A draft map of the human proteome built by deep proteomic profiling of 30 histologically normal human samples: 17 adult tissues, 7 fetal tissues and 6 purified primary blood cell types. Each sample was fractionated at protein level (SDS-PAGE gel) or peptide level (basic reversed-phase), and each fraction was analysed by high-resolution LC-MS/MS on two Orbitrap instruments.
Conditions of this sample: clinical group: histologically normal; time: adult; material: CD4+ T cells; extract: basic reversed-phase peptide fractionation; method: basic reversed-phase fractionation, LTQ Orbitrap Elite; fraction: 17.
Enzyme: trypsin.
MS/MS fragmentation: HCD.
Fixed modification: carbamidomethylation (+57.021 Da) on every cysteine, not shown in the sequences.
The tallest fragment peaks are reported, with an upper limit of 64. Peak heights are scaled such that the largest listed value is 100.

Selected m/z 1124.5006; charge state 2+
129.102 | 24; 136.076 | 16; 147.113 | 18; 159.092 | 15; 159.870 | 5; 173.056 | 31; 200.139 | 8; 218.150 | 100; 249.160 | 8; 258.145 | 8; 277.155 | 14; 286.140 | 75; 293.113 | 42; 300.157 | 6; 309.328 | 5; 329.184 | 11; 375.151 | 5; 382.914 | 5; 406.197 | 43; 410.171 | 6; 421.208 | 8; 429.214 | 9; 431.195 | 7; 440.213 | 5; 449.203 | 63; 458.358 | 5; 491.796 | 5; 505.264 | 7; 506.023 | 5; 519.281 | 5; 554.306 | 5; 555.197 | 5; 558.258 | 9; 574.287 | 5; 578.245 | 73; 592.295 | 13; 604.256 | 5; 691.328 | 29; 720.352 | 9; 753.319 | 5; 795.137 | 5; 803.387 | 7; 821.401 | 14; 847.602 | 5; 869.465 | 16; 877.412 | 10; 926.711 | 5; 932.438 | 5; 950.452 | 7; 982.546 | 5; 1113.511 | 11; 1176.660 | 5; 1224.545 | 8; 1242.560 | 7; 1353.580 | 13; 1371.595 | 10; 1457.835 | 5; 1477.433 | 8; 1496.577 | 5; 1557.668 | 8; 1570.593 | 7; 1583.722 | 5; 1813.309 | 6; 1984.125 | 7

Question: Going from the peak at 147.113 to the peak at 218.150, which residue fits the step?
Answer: Here the gap is 71.037, a match for alanine (A) with its residue mass of 71.037.

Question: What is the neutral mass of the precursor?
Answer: 2246.987 Da; that is (m/z − 1.00728) times 2.

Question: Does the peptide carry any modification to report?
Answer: Yes, this peptide carries carbamylation on the N-terminus.

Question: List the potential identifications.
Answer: (+43.01)-ELYELWEEYETQSSAEAK, confident

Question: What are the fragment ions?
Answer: y1-18 = 129.102, immonium Y = 136.076, y1 = 147.113, immonium W = 159.092, b1 = 173.056, y2-18 = 200.139, y2 = 218.150, int LY-28 = 249.160, a2 = 258.145, int LY = 277.155, b2 = 286.140, int YE = 293.113, y3-18 = 329.184, int SSAE = 375.151, int LYE = 406.197, a3 = 421.208, int ELW = 429.214, b3-18 = 431.195, b3 = 449.203, y5 = 505.264, int LYEL = 519.281, int ELWE = 558.258, y6-18 = 574.287, b4 = 578.245, y6 = 592.295, b5 = 691.328, y7 = 720.352, y8-18 = 803.387, y8 = 821.401, b6 = 877.412, y9-18 = 932.438, y10 = 1113.511, y11-18 = 1224.545, y11 = 1242.560, y12-18 = 1353.580, y12 = 1371.595, y13 = 1557.668

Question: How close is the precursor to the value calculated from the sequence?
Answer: The theoretical value, m/z 1124.5000, yields a relative error of +0.5 ppm.

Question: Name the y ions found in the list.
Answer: y1, y2, y5, y6, y7, y8, y10, y11, y12 and y13.